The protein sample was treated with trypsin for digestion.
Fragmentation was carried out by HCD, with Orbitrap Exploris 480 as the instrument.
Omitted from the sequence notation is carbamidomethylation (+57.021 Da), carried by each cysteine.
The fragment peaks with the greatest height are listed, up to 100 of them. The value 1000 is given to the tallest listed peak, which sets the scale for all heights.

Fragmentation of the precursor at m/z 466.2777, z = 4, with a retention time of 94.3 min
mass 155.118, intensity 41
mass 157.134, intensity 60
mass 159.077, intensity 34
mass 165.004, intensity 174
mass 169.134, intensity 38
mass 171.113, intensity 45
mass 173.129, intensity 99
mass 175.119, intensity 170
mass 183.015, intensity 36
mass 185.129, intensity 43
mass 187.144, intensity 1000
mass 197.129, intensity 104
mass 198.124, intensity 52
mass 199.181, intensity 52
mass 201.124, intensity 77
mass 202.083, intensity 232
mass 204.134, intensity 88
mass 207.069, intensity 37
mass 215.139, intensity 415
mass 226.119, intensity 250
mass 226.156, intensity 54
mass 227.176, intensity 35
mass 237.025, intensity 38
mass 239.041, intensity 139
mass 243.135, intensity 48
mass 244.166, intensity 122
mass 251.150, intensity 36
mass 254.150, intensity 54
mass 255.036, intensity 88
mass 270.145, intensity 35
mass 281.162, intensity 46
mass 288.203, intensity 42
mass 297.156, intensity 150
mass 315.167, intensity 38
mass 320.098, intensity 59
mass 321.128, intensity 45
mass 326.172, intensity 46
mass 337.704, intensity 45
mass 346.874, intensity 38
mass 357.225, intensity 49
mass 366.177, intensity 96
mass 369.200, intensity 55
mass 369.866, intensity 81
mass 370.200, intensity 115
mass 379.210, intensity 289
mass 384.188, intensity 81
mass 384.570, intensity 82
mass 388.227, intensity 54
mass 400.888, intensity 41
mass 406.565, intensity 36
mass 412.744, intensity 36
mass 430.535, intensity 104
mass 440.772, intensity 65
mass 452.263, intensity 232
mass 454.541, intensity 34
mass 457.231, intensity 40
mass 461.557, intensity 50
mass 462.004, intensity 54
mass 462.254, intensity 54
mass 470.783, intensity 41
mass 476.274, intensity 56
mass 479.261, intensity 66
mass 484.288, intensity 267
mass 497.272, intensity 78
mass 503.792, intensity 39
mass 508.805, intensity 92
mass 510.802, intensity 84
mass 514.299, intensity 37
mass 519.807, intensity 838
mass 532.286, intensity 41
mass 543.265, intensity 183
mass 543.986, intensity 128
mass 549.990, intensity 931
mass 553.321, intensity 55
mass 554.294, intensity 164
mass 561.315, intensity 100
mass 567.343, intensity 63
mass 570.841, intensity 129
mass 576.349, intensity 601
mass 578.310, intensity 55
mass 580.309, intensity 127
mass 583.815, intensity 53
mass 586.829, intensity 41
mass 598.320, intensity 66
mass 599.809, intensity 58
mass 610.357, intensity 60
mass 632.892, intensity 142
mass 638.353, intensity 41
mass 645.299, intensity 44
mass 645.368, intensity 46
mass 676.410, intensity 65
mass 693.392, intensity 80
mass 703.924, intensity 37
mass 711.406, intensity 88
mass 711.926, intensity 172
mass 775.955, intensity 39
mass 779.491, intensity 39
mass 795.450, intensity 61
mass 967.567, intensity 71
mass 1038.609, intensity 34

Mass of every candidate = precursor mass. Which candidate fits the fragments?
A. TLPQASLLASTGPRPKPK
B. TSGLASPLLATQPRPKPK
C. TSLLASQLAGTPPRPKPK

Answer: A

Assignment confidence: secure
Matched peaks:
  187.14 a2
  549.99 y16^3
  519.81 y10^2
  576.35 y11^2
  215.14 b2
  484.29 y9^2
  226.12 PQ internal
  711.93 y14^2
  297.16 PQA internal
  632.89 y12^2
  580.31 b6-18
  244.17 y2
  197.13 b2-18
  173.13 SL-28 internal
  711.41 b7
  510.80 y10-18^2
  384.57 y11^3
  384.19 PQAS internal
  693.39 b7-18
  497.27 PQASL internal
  201.12 SL internal
  967.57 y9
  598.32 b6
  440.77 y8^2
  676.41 y13^2
  567.34 y11-18^2
  610.36 PQASLL internal
  157.13 LA-28 internal
  226.16 y2-18
  199.18 LL-28 internal
  198.12 PQ-28 internal
  185.13 LA internal
  779.49 y7
  775.96 y15^2
  346.87 y10^3
  412.74 y16^4
  227.18 LL internal
  1038.61 y10
  159.08 AS internal